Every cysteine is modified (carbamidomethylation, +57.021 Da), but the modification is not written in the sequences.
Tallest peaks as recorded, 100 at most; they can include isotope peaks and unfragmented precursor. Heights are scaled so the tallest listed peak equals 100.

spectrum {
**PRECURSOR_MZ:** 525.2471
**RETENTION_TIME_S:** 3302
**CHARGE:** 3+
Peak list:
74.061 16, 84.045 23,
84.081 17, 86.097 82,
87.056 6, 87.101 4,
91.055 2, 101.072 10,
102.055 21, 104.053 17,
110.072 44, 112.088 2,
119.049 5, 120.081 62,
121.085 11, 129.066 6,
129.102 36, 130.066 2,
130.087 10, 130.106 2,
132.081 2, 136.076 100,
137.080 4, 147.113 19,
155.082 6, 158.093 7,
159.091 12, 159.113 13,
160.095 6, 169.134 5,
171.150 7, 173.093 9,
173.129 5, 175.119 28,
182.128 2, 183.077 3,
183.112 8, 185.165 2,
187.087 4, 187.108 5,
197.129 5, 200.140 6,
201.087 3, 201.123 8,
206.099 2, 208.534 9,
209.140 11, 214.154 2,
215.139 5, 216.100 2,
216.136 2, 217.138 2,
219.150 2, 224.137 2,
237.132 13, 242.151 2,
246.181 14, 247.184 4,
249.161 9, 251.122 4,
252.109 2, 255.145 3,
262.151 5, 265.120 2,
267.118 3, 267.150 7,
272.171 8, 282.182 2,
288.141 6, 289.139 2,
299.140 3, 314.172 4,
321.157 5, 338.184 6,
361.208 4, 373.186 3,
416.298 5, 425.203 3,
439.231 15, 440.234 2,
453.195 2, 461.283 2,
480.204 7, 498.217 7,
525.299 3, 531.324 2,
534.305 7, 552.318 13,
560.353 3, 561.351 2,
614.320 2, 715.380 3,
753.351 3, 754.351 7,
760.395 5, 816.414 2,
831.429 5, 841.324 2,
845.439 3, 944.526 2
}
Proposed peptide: HVCTMETYITYR
Certainty: 99%
Modified residues: only the fixed ones; Elemental formula: C68H104N18O21S2; Theoretical neutral mass: 1572.7065 Da; Error: +8.2 ppm; Share of listed intensity explained: 50%; Cleavages seen: 8 of 11; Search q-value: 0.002; Protein's organism: Felis catus; Neutral mass: 1572.719 Da
Fragment matches:
136.076 Y immonium
86.097 L/I immonium
110.072 H immonium
175.119 y1
84.045 E-H2O immonium
102.055 E immonium
104.053 M immonium
74.061 T immonium
439.231 y3
237.132 b2
552.318 y4
209.140 a2
480.204 b4-H2O
498.217 b4
158.093 y1-NH3
534.305 y4-H2O
338.184 y2
197.129 int(IT-H2O)
215.139 int(IT)
321.157 y2-NH3
87.101 L/I immonium iso1
137.080 Y immonium iso1
715.380 y5
816.414 y6
265.120 int(TY)
112.088 R-NH3 immonium
841.324 b7-H2O
440.234 y3 iso1
Likely also present: QVYIQLANDDKIR (3+, m/z 525.95): y3 416.298, y4 531.324, y6 760.395, y7 831.429

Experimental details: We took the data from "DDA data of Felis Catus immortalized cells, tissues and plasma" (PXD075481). Source organism: Felis catus. The sample: material: brain tissue; health: healthy. For digestion, trypsin was used. Recorded with HCD fragmentation (instrument: Q Exactive HF).